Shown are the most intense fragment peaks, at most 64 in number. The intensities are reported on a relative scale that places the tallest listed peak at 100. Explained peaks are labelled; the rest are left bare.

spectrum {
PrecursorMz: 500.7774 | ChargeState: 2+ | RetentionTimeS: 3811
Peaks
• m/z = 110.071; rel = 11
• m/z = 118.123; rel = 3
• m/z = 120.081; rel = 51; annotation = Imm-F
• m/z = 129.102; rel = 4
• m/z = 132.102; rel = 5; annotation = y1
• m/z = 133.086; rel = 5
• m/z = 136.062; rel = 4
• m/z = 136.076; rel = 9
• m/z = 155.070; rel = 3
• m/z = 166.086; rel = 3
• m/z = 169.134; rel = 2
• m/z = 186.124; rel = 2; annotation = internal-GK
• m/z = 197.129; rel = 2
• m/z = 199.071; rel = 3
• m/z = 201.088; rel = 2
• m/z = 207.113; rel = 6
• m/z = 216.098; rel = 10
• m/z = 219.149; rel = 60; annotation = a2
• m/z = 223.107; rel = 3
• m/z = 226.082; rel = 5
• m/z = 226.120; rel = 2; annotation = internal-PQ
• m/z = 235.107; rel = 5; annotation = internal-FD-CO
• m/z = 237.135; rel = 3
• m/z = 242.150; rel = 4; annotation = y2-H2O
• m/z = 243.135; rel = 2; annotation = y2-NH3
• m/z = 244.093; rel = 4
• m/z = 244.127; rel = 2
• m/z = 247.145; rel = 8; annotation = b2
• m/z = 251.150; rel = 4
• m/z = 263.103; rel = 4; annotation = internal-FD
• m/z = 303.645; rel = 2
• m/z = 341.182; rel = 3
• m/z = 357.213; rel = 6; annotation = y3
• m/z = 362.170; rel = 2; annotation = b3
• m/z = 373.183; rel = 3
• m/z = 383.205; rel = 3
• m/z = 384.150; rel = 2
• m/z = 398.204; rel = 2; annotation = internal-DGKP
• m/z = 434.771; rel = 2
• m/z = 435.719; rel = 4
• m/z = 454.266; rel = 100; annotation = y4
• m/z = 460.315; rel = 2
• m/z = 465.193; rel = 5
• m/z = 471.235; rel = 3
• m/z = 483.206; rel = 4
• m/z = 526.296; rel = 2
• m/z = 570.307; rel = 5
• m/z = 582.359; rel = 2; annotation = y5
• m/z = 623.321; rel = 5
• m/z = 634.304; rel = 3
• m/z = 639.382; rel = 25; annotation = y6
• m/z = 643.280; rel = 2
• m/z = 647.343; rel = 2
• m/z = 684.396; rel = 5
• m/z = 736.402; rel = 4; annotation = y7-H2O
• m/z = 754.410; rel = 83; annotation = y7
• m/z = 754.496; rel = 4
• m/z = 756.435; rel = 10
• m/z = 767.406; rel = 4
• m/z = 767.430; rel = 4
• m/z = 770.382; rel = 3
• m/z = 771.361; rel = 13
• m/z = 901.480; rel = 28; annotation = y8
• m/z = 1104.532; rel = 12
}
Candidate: VFDGKPPQL
Assignment confidence: near certain, 99%
Error: +1.3 ppm | Bonds covered: 7 of 8 | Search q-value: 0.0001 | Protein's organism: Homo sapiens

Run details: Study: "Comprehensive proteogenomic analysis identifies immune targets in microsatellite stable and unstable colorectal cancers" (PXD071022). Sample species: Homo sapiens. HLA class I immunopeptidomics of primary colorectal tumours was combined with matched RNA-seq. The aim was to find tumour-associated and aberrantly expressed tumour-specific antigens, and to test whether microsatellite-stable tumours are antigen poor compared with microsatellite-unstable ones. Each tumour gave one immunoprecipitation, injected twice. The sample: material: primary tumor tissue (sigmoid colon); clinical group: colon adenocarcinoma; extract: HLA class I peptides (W6/32 immunoprecipitation). The peptides were measured without protease digestion. MS/MS acquired on Orbitrap Ascend.